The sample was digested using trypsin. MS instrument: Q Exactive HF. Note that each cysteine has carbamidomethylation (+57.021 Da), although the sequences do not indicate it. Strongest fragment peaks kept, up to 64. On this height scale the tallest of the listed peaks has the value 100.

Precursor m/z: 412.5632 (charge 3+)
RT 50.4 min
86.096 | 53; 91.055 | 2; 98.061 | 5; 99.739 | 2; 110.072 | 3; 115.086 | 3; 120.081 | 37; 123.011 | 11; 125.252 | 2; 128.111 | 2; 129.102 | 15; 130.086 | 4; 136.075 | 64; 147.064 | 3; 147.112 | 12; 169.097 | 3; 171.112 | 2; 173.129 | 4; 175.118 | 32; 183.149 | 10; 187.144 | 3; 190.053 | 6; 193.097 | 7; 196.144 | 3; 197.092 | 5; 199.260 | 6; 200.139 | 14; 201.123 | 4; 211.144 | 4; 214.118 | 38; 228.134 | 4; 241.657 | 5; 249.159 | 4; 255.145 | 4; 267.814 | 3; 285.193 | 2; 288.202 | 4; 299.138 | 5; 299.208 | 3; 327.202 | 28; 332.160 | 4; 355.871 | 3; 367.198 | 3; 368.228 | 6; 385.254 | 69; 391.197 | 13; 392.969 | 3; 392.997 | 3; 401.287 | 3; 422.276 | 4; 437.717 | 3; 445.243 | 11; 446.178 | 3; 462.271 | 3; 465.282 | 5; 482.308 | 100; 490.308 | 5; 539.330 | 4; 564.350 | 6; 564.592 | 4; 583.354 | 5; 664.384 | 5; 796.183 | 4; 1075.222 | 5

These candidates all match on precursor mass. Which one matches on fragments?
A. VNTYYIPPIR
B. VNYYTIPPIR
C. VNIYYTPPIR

The peptide is VNIYYTPPIR (C). Matched ions (b and y): 6 for A, 6 for B and 8 for C.

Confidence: 99%
Fragment matches: {"Imm-L/I": 86.10, "Imm-Y": 136.08, "y1": 175.12, "internal PI-CO": 183.15, "b2-NH3": 197.09, "internal NI-CO": 200.14, "internal PI": 211.14, "b2": 214.12, "internal NI": 228.13, "y4++": 241.66, "y2": 288.20, "a3": 299.21, "b3": 327.20, "y3-NH3": 368.23, "y3": 385.25, "internal NIY": 391.20, "y4-NH3": 465.28, "y4": 482.31, "y5": 583.35}